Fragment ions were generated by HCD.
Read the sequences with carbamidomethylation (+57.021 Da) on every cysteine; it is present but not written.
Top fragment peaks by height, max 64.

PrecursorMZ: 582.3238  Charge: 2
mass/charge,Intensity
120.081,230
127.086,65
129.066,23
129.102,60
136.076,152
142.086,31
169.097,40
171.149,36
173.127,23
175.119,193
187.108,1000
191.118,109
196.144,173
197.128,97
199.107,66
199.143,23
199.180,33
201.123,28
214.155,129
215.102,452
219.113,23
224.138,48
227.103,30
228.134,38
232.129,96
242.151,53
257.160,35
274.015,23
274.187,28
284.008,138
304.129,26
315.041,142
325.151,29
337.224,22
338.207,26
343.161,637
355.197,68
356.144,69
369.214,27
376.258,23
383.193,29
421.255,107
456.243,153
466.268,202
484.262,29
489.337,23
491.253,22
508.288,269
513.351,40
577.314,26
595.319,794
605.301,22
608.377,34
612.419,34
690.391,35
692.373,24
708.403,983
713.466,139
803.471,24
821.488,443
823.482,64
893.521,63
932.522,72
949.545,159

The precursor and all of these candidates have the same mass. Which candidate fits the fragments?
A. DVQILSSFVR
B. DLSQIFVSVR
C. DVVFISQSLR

Pick A, DVQILSSFVR. Tally of matched b and y ions: 11 for A, 2 for B and 3 for C.

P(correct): 0.99
Peak identities:
m/z 120.081: immonium F
m/z 173.127: internal LS-CO
m/z 175.119: y1+
m/z 187.108: a2+
m/z 201.123: internal LS
m/z 214.155: internal QI-CO
m/z 215.102: b2+
m/z 228.134: internal VQ
m/z 242.151: internal QI
m/z 257.160: y2-NH3+
m/z 274.187: y2+
m/z 325.151: b3-H2O+
m/z 343.161: b3+
m/z 421.255: y3+
m/z 456.243: b4+
m/z 466.268: y8-H2O++
m/z 508.288: y4+
m/z 577.314: y5-H2O+
m/z 595.319: y5+
m/z 690.391: y6-H2O+
m/z 708.403: y6+
m/z 803.471: y7-H2O+
m/z 821.488: y7+
m/z 932.522: y8-NH3+
m/z 949.545: y8+